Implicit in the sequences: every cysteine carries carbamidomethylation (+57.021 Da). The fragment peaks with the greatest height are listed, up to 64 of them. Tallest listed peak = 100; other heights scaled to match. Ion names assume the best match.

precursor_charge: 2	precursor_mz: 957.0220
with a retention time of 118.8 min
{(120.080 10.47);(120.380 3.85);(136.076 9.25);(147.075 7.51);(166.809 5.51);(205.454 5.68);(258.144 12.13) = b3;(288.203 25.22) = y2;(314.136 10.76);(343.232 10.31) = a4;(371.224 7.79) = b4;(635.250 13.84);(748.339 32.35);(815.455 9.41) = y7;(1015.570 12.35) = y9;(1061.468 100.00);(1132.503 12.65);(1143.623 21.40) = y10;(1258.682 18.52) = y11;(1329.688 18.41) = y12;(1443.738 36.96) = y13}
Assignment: LSGLVNADQTVIDALDIR
Confidence in the match: very strong, 99%
Other contenders: none close
Modifications: none
Molecular formula: C82H141N23O29
Explained intensity: 45%
Backbone bonds with an ion: 9 of 17
Neutral mass: 1912.029 Da
Stretches of unproven order: L1-G3, T10-V11, I12-D16, I17-R18

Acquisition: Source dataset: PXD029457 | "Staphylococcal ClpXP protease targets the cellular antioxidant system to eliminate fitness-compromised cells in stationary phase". The sample comes from Staphylococcus aureus. Digestion of the proteins employed trypsin. Measurements were performed with Orbitrap Fusion Lumos as the instrument.